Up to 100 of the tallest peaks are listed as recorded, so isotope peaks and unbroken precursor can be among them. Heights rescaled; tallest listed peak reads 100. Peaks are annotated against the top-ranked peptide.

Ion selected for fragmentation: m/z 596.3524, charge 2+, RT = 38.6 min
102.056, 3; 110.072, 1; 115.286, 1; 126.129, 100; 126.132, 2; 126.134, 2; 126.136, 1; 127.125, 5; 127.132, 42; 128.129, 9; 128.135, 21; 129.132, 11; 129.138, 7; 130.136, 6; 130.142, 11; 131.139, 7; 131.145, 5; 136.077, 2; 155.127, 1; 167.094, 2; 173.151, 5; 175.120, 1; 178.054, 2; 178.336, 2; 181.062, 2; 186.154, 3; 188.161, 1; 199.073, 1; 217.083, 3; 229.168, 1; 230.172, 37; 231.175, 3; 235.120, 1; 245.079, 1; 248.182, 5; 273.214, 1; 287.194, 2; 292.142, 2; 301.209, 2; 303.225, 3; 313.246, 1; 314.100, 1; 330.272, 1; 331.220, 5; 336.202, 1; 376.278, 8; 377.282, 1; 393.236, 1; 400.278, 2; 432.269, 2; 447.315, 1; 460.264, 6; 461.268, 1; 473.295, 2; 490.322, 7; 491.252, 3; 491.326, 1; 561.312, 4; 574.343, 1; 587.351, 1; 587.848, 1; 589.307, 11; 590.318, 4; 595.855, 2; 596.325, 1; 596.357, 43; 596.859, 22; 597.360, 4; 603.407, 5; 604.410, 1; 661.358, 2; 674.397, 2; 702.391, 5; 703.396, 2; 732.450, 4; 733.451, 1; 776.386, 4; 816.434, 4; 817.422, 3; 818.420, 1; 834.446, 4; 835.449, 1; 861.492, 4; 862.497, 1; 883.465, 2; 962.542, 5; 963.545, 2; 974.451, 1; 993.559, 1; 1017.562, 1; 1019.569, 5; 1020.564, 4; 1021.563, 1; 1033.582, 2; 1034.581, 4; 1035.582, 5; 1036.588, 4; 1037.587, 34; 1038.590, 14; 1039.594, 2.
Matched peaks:
- reporter ion, 126.129
- parent++, 596.357
- reporter ion, 127.132
- tag ion, 230.172
- parent++ isotope, 596.859
- reporter ion, 128.135
- reporter ion, 129.132
- reporter ion, 130.142
- reporter ion, 128.129
- y1, 376.278
- reporter ion, 129.138
- reporter ion, 131.139
- b2, 460.264
- reporter ion, 130.136
- reporter ion, 131.145
- reporter ion, 127.125
- b1, 331.220
- b6, 816.434
- parent++ 2nd isotope, 597.360
- y6, 861.492
- y5, 732.450
- a1, 303.225
- imm(E), 102.056
- tag ion isotope, 231.175
- a2, 432.269
- reporter ion, 126.134
- reporter ion, 126.132
- parent-H2O++, 587.351
- y6 isotope, 862.497
- parent-H2O++ isotope, 587.848
- y5 isotope, 733.451
- b2 isotope, 461.268
- y2, 447.315
- y1 isotope, 377.282
- reporter ion, 126.136
Shortlist: {"[+229.1629]-TEDVAAK[+229.1629]": "60%"}
Precursor neutral mass: 1190.690 Da

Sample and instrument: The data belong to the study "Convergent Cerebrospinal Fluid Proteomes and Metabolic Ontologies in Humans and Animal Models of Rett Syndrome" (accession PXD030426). The study's record names Homo sapiens and Rattus norvegicus. Tissue lysed in 8 M urea Tris buffer with protease and phosphatase inhibitors, trypsin digested overnight, TMT labelled and pooled; analysed on Orbitrap Fusion Lumos. Proteins were subjected to digestion with trypsin. Setup: Orbitrap Fusion Lumos, HCD.